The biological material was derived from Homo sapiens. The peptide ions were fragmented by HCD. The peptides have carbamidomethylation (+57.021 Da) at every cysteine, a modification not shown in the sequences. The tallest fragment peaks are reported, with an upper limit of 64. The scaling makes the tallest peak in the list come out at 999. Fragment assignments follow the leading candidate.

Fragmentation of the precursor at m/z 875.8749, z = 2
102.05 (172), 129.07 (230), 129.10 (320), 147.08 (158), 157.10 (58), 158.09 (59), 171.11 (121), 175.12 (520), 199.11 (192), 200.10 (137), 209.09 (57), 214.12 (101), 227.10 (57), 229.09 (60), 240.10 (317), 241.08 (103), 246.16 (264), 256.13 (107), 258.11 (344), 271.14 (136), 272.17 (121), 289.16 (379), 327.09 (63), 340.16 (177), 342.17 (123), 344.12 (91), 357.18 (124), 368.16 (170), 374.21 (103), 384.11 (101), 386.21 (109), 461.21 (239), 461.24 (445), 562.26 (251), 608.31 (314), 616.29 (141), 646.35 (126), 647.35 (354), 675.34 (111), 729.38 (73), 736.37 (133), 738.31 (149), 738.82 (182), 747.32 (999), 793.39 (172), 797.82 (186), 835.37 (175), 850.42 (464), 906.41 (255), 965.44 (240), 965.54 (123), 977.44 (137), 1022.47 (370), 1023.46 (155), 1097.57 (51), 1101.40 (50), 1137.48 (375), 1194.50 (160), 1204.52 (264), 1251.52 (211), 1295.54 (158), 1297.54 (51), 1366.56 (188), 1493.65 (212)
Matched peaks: y1 +R (175.12), y2 +N (289.16), y4 +GD (461.21), y5 +T (562.26), y6 +I (675.34), y7 +C (835.37), y8 +A (906.41), y9 +A (977.44), y10 +C (1137.48), y12 +GT (1295.54), y14 +PT (1493.65), y14++ (747.32), b2 +EQ (258.11), y1-NH3 (158.09), y14-H2O++ (738.31), y14-NH3++ (738.82), b2-H2O (240.10), b2-NH3 (241.08), a1 (102.05), int PT-CO (171.11), int PT (199.11), int PTG (256.13), int PTGT (357.18)
Assignment: EQPTGTCAACITGDNR
Certainty: 0.99
Competing matches: none in contention
PTMs: only the fixed ones
Calculated mass: 1749.7410 Da
Protein: Adenosine kinase (ADK, P55263)
Location: 134-149
Organism: Homo sapiens
Residues the ladder does not order: E1-Q2, P3-T4, G5-T6, G13-D14